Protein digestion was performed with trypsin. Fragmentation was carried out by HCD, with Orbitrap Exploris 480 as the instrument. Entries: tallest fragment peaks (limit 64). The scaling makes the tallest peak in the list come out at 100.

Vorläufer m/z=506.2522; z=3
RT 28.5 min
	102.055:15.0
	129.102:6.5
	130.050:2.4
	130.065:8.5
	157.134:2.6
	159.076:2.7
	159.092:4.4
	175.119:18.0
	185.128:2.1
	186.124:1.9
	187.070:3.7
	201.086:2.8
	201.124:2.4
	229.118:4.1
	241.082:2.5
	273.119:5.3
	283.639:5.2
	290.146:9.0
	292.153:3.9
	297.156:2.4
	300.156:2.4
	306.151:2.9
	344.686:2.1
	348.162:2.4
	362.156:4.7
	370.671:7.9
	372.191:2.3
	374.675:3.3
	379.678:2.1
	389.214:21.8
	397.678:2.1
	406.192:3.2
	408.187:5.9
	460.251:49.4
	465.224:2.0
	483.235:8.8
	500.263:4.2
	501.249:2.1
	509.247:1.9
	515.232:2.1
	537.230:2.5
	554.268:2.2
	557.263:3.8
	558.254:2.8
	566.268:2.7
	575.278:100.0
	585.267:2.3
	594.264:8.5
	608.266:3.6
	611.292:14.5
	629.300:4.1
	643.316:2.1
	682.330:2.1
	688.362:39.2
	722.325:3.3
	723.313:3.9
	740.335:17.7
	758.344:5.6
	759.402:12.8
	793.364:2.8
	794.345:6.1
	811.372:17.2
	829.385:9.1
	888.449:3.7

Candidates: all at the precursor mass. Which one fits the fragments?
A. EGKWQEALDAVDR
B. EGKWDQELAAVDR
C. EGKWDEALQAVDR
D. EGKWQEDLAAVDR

Candidate A: EGKWQEALDAVDR.

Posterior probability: 99%
Assignments:
a1+ 102.055
internal AL-CO 157.134
a2+ 159.076
W immonium 159.092
y1+ 175.119
internal AL 185.128
internal GK 186.124
b2+ 187.070
internal EA 201.086
internal LD-CO 201.124
internal LD 229.118
y2-NH3+ 273.119
y2+ 290.146
b3-H2O+ 297.156
internal ALD 300.156
b5-H2O++ 306.151
y6++ 344.686
b6-H2O++ 370.671
y3-NH3+ 372.191
b6++ 379.678
y3+ 389.214
b7-H2O++ 406.192
y4+ 460.251
b4-H2O+ 483.235
internal GKWQ 500.263
b4+ 501.249
y5-H2O+ 557.263
y5-NH3+ 558.254
y5+ 575.278
b5-H2O+ 611.292
b5+ 629.300
y6+ 688.362
b6-H2O+ 740.335
b6+ 758.344
y7+ 759.402
b7-H2O+ 811.372
b7+ 829.385
y8+ 888.449